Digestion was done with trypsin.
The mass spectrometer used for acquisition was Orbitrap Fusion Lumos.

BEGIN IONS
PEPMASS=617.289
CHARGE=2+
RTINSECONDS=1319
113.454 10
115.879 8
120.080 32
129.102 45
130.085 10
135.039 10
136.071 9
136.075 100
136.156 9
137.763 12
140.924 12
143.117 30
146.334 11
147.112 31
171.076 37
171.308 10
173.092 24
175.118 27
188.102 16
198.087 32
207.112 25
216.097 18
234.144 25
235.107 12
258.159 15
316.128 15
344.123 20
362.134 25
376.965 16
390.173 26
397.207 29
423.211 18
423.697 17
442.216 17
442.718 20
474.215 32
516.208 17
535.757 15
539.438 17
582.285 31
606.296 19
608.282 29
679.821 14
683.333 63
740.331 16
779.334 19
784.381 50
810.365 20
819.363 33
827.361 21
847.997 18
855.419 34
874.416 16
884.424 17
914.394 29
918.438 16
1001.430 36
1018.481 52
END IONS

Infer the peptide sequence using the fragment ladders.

The precursor at m/z 617.289, charge 2+, has a neutral mass of 1232.563 Da.

y ions: C-terminus first, starting mass water plus a proton (19.018):
y1 147.112: +128.094 = K
y2 234.144: +87.032 = S
y3 397.207: +163.063 = Y
y5 582.285: +185.078 = possibly A + N, or G + Q (order not shown)
y6 683.333: +101.048 = T
y7 784.381: +101.048 = T
y8 855.419: +71.038 = A
y9 1018.481: +163.062 = Y
MH+ minus the last y ion: 215.09 = possibly N + T, or Q + S (order not shown)

What the steps support is [215.09]YATT[185.078]YSK; they leave the rest open.

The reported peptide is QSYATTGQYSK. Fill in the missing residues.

Gap 215.09 -> QS (215.091)
Gap 185.078 -> GQ (185.080)
Total: 1232.567 Da calculated, 1232.563 Da from the precursor.

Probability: 99%
Annotated peaks:
129.102 y1-H2O
130.085 y1-NH3
136.075 Y immonium
147.112 y1
173.092 AT internal
188.102 a2
198.087 b2-H2O
216.097 b2
234.144 y2
362.134 b3-NH3
397.207 y3
582.285 y5
608.282 parent-H2O²⁺
683.333 y6
784.381 y7
819.363 b8-H2O
855.419 y8
1018.481 y9
Probably mixed in: FSSSSGYGGGSSR [z=2] - y1 175.118, b2 235.107, y8 740.331, y9 827.361, y10 914.394, y11 1001.430